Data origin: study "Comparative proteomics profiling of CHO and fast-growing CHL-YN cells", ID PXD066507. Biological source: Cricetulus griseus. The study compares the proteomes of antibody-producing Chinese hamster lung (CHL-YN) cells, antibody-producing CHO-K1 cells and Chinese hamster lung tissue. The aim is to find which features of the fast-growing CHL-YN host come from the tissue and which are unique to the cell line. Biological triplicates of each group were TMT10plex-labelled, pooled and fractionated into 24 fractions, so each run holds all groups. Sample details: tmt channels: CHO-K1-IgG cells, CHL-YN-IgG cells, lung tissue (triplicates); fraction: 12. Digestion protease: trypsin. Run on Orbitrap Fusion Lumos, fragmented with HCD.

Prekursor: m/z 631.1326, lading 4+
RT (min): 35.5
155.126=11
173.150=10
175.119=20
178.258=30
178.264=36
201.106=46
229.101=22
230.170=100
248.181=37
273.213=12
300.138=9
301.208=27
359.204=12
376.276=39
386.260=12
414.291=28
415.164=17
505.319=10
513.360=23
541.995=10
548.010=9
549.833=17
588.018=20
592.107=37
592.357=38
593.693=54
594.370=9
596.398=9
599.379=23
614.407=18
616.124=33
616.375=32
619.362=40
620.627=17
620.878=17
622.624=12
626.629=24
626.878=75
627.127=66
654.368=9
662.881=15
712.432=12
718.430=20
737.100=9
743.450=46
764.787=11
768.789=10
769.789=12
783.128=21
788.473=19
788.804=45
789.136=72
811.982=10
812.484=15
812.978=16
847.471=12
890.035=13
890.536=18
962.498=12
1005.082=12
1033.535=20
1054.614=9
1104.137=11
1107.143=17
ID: (+229.16)-AIVTEPK(+229.16)PEK(+229.16)PERPSR
Certainty: 0.99
PTMs: a TMT 6/10/11-plex tag on the N-terminus, a TMT 6/10/11-plex tag on K7 and a TMT 6/10/11-plex tag on K10
Chemical formula: C104[13C]12H196N27[15N]3O31
Calculated monoisotopic mass: 2520.4996 Da
Mass error: +0.7 ppm
Share of listed intensity explained: 42%
Backbone bonds with an ion: 9 of 15
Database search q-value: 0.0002
Source protein: Kinesin-like protein (Kif23, G3H3R6)
Residues: 671-686
Organism: Cricetulus griseus
Precursor neutral mass: 2520.501 Da
Ion assignments:
155.126=11 <n/a>
173.150=10 <n/a>
175.119=20 <y1>
178.258=30 <n/a>
178.264=36 <n/a>
201.106=46 <n/a>
229.101=22 <n/a>
230.170=100 <cleaved tag>
248.181=37 <n/a>
273.213=12 <a1>
300.138=9 <n/a>
301.208=27 <b1>
359.204=12 <y3>
376.276=39 <n/a>
386.260=12 <n/a>
414.291=28 <b2>
415.164=17 <n/a>
505.319=10 <n/a>
513.360=23 <b3>
541.995=10 <n/a>
548.010=9 <n/a>
549.833=17 <y7++>
588.018=20 <n/a>
592.107=37 <n/a>
592.357=38 <n/a>
593.693=54 <y11+++>
594.370=9 <n/a>
596.398=9 <b4-H2O>
599.379=23 <b7++>
614.407=18 <b4>
616.124=33 <n/a>
616.375=32 <n/a>
619.362=40 <n/a>
620.627=17 <n/a>
620.878=17 <n/a>
622.624=12 <n/a>
626.629=24 <precursor-H2O++++>
626.878=75 <precursor-NH3++++>
627.127=66 <precursor-NH3++++ M+1>
654.368=9 <y9-NH3++>
662.881=15 <y9++>
712.432=12 <b9++>
718.430=20 <n/a>
737.100=9 <n/a>
743.450=46 <b5>
764.787=11 <n/a>
768.789=10 <n/a>
769.789=12 <n/a>
783.128=21 <n/a>
788.473=19 <n/a>
788.804=45 <n/a>
789.136=72 <n/a>
811.982=10 <n/a>
812.484=15 <n/a>
812.978=16 <n/a>
847.471=12 <n/a>
890.035=13 <y11++>
890.536=18 <y11++ M+1>
962.498=12 <n/a>
1005.082=12 <y13++>
1033.535=20 <n/a>
1054.614=9 <y14++>
1104.137=11 <n/a>
1107.143=17 <n/a>